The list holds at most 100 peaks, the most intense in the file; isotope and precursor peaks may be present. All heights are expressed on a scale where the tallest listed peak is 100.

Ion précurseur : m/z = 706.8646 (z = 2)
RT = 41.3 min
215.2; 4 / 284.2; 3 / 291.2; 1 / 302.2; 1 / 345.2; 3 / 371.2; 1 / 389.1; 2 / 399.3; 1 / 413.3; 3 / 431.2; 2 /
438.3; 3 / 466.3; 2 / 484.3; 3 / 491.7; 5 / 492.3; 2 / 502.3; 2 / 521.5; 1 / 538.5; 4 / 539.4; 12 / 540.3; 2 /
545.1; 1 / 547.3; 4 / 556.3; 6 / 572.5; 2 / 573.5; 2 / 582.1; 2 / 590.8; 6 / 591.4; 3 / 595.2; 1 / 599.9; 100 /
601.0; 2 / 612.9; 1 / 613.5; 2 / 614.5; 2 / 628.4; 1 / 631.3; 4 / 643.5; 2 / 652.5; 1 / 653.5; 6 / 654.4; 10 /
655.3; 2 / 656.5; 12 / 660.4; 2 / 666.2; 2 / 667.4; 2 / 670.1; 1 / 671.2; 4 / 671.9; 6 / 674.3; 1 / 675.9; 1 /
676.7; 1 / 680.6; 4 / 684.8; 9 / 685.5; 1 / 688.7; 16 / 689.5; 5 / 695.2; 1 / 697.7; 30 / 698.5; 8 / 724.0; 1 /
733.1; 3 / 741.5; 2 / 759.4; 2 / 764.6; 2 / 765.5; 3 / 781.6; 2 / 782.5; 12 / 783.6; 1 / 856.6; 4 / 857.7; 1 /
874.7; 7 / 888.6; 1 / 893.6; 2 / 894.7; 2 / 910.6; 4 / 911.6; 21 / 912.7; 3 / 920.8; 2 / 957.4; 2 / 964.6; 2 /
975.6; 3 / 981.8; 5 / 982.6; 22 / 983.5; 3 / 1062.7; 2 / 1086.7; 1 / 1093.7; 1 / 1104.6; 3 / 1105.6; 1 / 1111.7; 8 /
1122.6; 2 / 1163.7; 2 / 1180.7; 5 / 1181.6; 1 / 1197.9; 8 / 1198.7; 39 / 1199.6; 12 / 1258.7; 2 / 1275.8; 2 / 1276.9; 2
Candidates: {"TLSEAEQDTFK[+8.0142]K[+8.0142]": "near certain"}
Modified residues: a heavy SILAC label on K11 and a heavy SILAC label on K12
Mass error: -1.4 ppm
Bonds covered: 9 of 11
From protein: ribonucleoside-diphosphate reductase (nrdF, A0A0H3K6R4)
Residues: 41-52
Order taken from the database: F10-K12
Identified fragments:
215.2: b2
284.2: b3-H2O
413.3: b4-H2O
438.3: y3
484.3: b5-H2O
539.4: y4
540.3: y4 13C
599.9: y10 2+
631.3: b6
654.4: y5
655.3: y5 13C
656.5: y11 2+
697.7: parent-H2O 2+
759.4: b7
764.6: y6-H2O
765.5: y6-NH3
782.5: y6
783.6: y6 13C
893.6: y7-H2O
894.7: y7-H2O 13C
911.6: y7
912.7: y7 13C
964.6: y8-H2O
975.6: b9
982.6: y8
983.5: y8 13C
1104.6: b10-H2O
1111.7: y9
1180.7: y10-H2O
1198.7: y10
1199.6: y10 13C

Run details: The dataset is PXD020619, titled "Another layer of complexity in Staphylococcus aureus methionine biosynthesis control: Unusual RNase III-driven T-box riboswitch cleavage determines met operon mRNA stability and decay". Sample species: Staphylococcus aureus subsp. aureus str. Newman. The protease used was trypsin. The spectra were recorded with CID fragmentation. Expect fragment mass errors of up to 0.5 m/z.